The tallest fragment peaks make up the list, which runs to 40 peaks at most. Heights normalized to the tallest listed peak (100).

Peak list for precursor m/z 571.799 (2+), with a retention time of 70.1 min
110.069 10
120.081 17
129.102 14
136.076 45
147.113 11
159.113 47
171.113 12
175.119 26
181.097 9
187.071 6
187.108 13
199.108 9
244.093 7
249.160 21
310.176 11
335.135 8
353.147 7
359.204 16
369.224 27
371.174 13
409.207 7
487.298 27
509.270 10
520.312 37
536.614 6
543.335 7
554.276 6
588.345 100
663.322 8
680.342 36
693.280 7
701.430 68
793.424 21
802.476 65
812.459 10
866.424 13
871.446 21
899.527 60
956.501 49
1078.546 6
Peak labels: [(129.102, "y1-H2O"), (136.076, "immonium Y"), (147.113, "y1"), (159.113, "a2"), (187.108, "b2"), (310.176, "y2"), (371.174, "internal LC(cam)P"), (520.312, "y4"), (663.322, "y5-NH3"), (680.342, "y5"), (793.424, "y6"), (956.501, "y7")]
Possible identities:
#1 SVYLC(cam)PLYK (prob. 0.99)
Mods: carbamidomethylation on C5; Calculated mass: 1141.5842 Da; Share of listed intensity explained: 34%; Backbone bonds with an ion: 6 of 8; Observed mass: 1141.583 Da

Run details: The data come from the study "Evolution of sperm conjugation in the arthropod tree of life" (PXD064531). Experimental condition: organism: Cuerna striata; material: spermatostyles (pooled from several males); extract: SDS-PAGE gel slice, in-gel tryptic digest; fraction: gel slice 2. The digesting enzyme was trypsin. The instrument was Orbitrap Fusion Lumos.